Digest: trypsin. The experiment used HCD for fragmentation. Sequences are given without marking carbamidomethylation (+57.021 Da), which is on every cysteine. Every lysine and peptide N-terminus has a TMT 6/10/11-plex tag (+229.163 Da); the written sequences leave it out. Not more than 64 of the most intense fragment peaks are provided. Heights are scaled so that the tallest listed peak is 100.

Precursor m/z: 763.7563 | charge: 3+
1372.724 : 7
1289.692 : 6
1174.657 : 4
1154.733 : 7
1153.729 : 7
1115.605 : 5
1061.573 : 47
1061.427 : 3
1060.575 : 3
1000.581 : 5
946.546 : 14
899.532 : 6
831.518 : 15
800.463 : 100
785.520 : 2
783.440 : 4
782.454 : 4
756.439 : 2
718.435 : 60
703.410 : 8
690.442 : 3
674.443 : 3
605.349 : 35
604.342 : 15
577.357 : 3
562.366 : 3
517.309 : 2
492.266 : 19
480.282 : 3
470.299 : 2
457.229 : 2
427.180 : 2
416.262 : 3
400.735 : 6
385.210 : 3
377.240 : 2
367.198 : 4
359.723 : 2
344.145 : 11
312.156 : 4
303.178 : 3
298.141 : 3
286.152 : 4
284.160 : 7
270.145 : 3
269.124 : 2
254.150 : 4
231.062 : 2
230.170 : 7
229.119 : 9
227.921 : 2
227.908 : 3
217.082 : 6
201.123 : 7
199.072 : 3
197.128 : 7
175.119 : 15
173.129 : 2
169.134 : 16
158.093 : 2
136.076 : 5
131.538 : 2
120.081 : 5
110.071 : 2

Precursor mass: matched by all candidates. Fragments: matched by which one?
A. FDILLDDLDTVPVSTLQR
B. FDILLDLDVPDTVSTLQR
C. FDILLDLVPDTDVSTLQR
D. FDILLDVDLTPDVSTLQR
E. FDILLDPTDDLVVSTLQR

Result: A, FDILLDDLDTVPVSTLQR. The b and y ions that match come to 20 for A, 14 for B, 12 for C, 12 for D and 12 for E.

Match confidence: 0.99
Assignments: 120.081 (imm. F); 158.093 (y1-NH3); 169.134 (internal VP-CO); 173.129 (internal TV-CO); 175.119 (y1); 197.128 (internal VP); 199.072 (internal DT-H2O); 201.123 (internal TV); 217.082 (internal DT); 229.119 (internal DI); 230.170 (cleaved tag); 231.062 (internal DD); 284.160 (internal PVS); 286.152 (y2-NH3); 303.178 (y2); 344.145 (internal LDD); 377.240 (b1); 385.210 (internal PVST); 400.735 (y7++); 416.262 (y3); 457.229 (internal LLDD); 492.266 (b2); 517.309 (y4); 577.357 (a3); 604.342 (y5); 605.349 (b3); 690.442 (a4); 703.410 (y6); 718.435 (b4); 782.454 (y7-H2O); 783.440 (y7-NH3); 800.463 (y7); 831.518 (b5); 899.532 (y8); 946.546 (b6); 1000.581 (y9); 1061.573 (b7); 1115.605 (y10); 1174.657 (b8); 1289.692 (b9); 1372.724 (b10-H2O)